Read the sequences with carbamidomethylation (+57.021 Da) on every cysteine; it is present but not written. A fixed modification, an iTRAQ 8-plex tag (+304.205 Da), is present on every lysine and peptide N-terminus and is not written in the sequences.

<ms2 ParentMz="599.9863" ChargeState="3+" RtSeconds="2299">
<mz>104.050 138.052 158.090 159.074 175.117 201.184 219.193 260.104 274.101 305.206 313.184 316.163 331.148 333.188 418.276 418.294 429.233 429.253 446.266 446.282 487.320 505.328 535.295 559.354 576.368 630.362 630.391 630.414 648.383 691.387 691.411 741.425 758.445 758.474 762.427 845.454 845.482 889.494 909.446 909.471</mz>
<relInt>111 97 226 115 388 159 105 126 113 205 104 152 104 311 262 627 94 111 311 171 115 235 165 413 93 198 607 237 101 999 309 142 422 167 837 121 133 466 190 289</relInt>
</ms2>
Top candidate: ISADAM[Oxidation]MQALLGTR
Conf.: high, 99%
PTMs: oxidation on M6; Molecular formula: C68[13C]7H132N21[15N]O24S2; Precursor mass error: -3.4 ppm; Intensity explained: 70%; Bonds covered: 12 of 13; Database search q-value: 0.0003; Measured neutral mass: 1796.937 Da
Peak identities:
ion	m/z
y1-NH3	158.090
y1	175.117
int(MQ)	260.104
int(SAD)	274.101
int(QAL)	313.184
y3-NH3	316.163
y3	333.188
b1	418.294
y4-NH3	429.253
y4	446.266
b2-H2O	487.320
b2	505.328
y5	559.354
b3	576.368
y6	630.391
b4	691.387
y7-NH3	741.425
y7	758.445
b5	762.427
y8	889.494
b6	909.471

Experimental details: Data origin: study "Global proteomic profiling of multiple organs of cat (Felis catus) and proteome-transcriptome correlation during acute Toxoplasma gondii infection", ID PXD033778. Organism of origin: Felis catus. Experimental condition: time: 7 days post-infection. Cleaved with trypsin. Instrument of acquisition: TripleTOF 5600.